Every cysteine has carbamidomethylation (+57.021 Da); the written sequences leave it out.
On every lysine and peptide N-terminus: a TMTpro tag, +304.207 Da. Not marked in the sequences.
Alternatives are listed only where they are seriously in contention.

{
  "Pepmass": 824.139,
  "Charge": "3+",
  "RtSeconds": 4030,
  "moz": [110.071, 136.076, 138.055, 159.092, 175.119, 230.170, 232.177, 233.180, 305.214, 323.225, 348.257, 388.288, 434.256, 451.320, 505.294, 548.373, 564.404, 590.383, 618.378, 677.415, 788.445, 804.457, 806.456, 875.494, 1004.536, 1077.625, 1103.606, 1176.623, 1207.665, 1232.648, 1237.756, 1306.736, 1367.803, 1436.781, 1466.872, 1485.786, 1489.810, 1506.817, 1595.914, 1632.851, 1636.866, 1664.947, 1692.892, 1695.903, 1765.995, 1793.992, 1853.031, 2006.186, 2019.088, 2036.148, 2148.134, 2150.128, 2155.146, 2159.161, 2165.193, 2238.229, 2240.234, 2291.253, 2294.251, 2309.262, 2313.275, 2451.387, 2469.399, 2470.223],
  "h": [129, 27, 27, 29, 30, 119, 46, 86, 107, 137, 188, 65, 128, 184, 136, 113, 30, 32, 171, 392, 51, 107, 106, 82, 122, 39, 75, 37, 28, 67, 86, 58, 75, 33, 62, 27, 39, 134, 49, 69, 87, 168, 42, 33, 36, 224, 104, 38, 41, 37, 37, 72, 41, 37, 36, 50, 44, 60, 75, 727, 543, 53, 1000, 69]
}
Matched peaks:
159.09 → imm(W)
305.21 → tag ion
434.26 → b1
451.32 → y1
505.29 → b2
590.38 → a3
618.38 → b3
677.42 → y3
788.45 → y4-H2O
804.46 → b4
806.46 → y4
875.49 → b5
1004.54 → b6
1103.61 → b7
1232.65 → b8
1367.80 → y6
1466.87 → y7
1595.91 → y8
1664.95 → b9
1766.00 → a10
1793.99 → b10
1853.03 → y10
Proposed peptide: EAIWAEVEKEPEK - secure
Theoretical neutral mass: 2469.3937 Da
Backbone bonds with an ion: 11 of 12
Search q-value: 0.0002
Precursor neutral mass: 2469.395 Da

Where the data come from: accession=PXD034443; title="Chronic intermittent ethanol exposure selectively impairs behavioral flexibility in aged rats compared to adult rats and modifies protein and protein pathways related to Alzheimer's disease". Organism(s): Rattus norvegicus. Recorded for this sample: material: hippocampus; time: aged (70 weeks old at start); tmt mix: ethanol gavage and water gavage rats; fraction: 22. Digestion of the proteins employed trypsin. Acquisition was done on Q Exactive HF.